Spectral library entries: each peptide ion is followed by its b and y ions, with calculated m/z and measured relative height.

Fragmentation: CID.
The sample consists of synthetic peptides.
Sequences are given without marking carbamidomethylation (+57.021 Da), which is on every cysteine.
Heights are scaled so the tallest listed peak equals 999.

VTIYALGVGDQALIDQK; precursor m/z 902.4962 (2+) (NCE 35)
m/z 275.17 I 49 y2
m/z 314.21 I 4 b3
m/z 390.20 I 389 y3
m/z 477.27 I 13 b4
m/z 494.26 I 1 y9(2+)
m/z 503.28 I 228 y4
m/z 543.79 I 4 y10(2+)
m/z 548.31 I 31 b5
m/z 572.30 I 9 y11(2+)
m/z 616.37 I 154 y5
m/z 628.85 I 11 y12(2+)
m/z 661.39 I 83 b6
m/z 664.36 I 7 y13(2+)
m/z 687.40 I 122 y6
m/z 718.41 I 98 b7
m/z 745.90 I 34 y14(2+)
m/z 802.44 I 33 y15(2+)
m/z 815.46 I 56 y7
m/z 817.48 I 208 b8
m/z 874.50 I 76 b9
m/z 930.49 I 161 y8
m/z 987.51 I 999 y9
m/z 989.53 I 46 b10
m/z 1086.58 I 186 y10
m/z 1117.59 I 58 b11
m/z 1143.60 I 558 y11
m/z 1188.63 I 110 b12
m/z 1256.68 I 143 y12
m/z 1301.71 I 179 b13
m/z 1327.72 I 79 y13
m/z 1414.79 I 418 b14
m/z 1490.78 I 21 y14
m/z 1529.82 I 62 b15
m/z 1603.87 I 2 y15
m/z 1657.88 I 35 b16

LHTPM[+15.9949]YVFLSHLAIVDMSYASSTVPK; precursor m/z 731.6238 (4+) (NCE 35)
m/z 225.13 I 4 b4(2+)
m/z 244.17 I 396 y2
m/z 251.15 I 27 b2
m/z 343.23 I 92 y3
m/z 345.20 I 17 y7(2+)
m/z 352.20 I 17 b3
m/z 380.18 I 18 b6(2+)
m/z 426.73 I 93 y8(2+)
m/z 429.71 I 16 b7(2+)
m/z 444.28 I 127 y4
m/z 448.23 I 32 b11(3+)
m/z 449.25 I 9 b4
m/z 470.24 I 59 y9(2+)
m/z 485.92 I 11 b12(3+)
m/z 503.25 I 24 b8(2+)
m/z 509.60 I 21 b13(3+)
m/z 531.31 I 285 y5
m/z 535.76 I 61 y10(2+)
m/z 547.29 I 66 b14(3+)
m/z 559.79 I 39 b9(2+)
m/z 573.63 I 6 y16(3+)
m/z 580.32 I 80 b15(3+)
m/z 593.28 I 75 y11(2+)
m/z 602.64 I 36 y17(3+)
m/z 603.30 I 33 b10(2+)
m/z 618.35 I 833 y6
m/z 618.66 I 833 b16(3+)
m/z 642.81 I 26 y12(2+)
m/z 662.34 I 78 b17(3+)
m/z 689.36 I 988 y19(3+)
m/z 689.38 I 988 y7
m/z 691.35 I 436 b18(3+)
m/z 699.35 I 108 y13(2+)
m/z 745.70 I 104 b19(3+)
m/z 759.35 I 18 b6
m/z 763.89 I 333 b13(2+)
m/z 769.38 I 727 b20(3+)
m/z 791.41 I 7 y15(2+)
m/z 798.39 I 351 b21(3+)
m/z 820.44 I 794 b14(2+)
m/z 827.40 I 23 b22(3+)
m/z 852.45 I 537 y8
m/z 858.42 I 10 b7
m/z 859.94 I 39 y16(2+)
m/z 861.09 I 143 b23(3+)
m/z 869.97 I 874 b15(2+)
m/z 891.78 I 19 y24(3+)
m/z 894.11 I 682 b24(3+)
m/z 903.46 I 23 y17(2+)
m/z 926.46 I 98 b25(3+)
m/z 927.48 I 999 b16(2+)
m/z 937.47 I 16 y25(3+)
m/z 939.48 I 255 y9
m/z 960.00 I 21 y18(2+)
m/z 993.00 I 295 b17(2+)
m/z 1005.49 I 43 b8
m/z 1033.54 I 7 y19(2+)
m/z 1036.52 I 555 b18(2+)
m/z 1070.52 I 50 y10
m/z 1118.05 I 50 b19(2+)
m/z 1153.57 I 63 b20(2+)
m/z 1164.60 I 30 y21(2+)
m/z 1185.55 I 14 y11
m/z 1197.09 I 8 b21(2+)
m/z 1205.60 I 5 b10
m/z 1238.12 I 11 y22(2+)
m/z 1240.60 I 2 b22(2+)
m/z 1284.61 I 60 y12
m/z 1291.13 I 27 b23(2+)
m/z 1340.66 I 8 b24(2+)

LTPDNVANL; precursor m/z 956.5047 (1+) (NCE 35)
m/z 312.19 I 1 b3
m/z 317.18 I 1 y3
m/z 416.25 I 2 y4
m/z 427.22 I 6 b4
m/z 530.29 I 16 y5
m/z 541.26 I 10 b5
m/z 640.33 I 129 b6
m/z 645.32 I 1 y6
m/z 711.37 I 80 b7
m/z 742.37 I 999 y7
m/z 825.41 I 94 b8
m/z 843.42 I 23 y8

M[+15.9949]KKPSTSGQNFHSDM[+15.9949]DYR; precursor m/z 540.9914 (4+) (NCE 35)
m/z 175.12 I 11 y1
m/z 196.78 I 2 b5(3+)
m/z 227.11 I 4 y3(2+)
m/z 230.46 I 2 b6(3+)
m/z 251.15 I 4 b4(2+)
m/z 259.47 I 2 b7(3+)
m/z 276.14 I 11 b2
m/z 278.48 I 11 b8(3+)
m/z 294.66 I 10 b5(2+)
m/z 300.63 I 8 y4(2+)
m/z 313.79 I 8 y7(3+)
m/z 321.16 I 23 b9(3+)
m/z 338.18 I 870 y2
m/z 345.19 I 11 b6(2+)
m/z 358.14 I 1 y5(2+)
m/z 359.18 I 7 b10(3+)
m/z 362.82 I 11 y8(3+)
m/z 388.70 I 30 b7(2+)
m/z 401.66 I 23 y6(2+)
m/z 404.23 I 17 b3
m/z 408.20 I 12 b11(3+)
m/z 417.21 I 15 b8(2+)
m/z 443.52 I 10 y10(3+)
m/z 453.21 I 14 y3
m/z 453.89 I 62 b12(3+)
m/z 470.18 I 36 y7(2+)
m/z 481.24 I 48 b9(2+)
m/z 482.90 I 47 b13(3+)
m/z 491.53 I 28 y12(3+)
m/z 501.29 I 25 b4
m/z 521.24 I 125 b14(3+)
m/z 525.22 I 999 y13(3+)
m/z 554.23 I 7 y14(3+)
m/z 570.25 I 48 b15(3+)
m/z 586.58 I 38 y15(3+)
m/z 588.32 I 31 b5
m/z 600.24 I 68 y4
m/z 600.74 I 68 y9(2+)
m/z 611.80 I 82 b11(2+)
m/z 629.28 I 64 y16(3+)
m/z 664.77 I 42 y10(2+)
m/z 680.33 I 62 b12(2+)
m/z 689.37 I 31 b6
m/z 693.28 I 127 y11(2+)
m/z 715.27 I 28 y5
m/z 723.84 I 17 b13(2+)
m/z 736.80 I 189 y12(2+)
m/z 776.40 I 10 b7
m/z 781.36 I 23 b14(2+)
m/z 787.32 I 34 y13(2+)
m/z 802.30 I 94 y6
m/z 830.84 I 8 y14(2+)
m/z 833.42 I 6 b8
m/z 854.87 I 6 b15(2+)
m/z 879.36 I 18 y15(2+)
m/z 912.39 I 10 b16(2+)
m/z 939.36 I 21 y7
m/z 961.48 I 2 b9
m/z 993.92 I 1 b17(2+)
m/z 1007.46 I 1 y17(2+)
m/z 1086.43 I 1 y8
m/z 1200.47 I 1 y9
m/z 1222.59 I 1 b11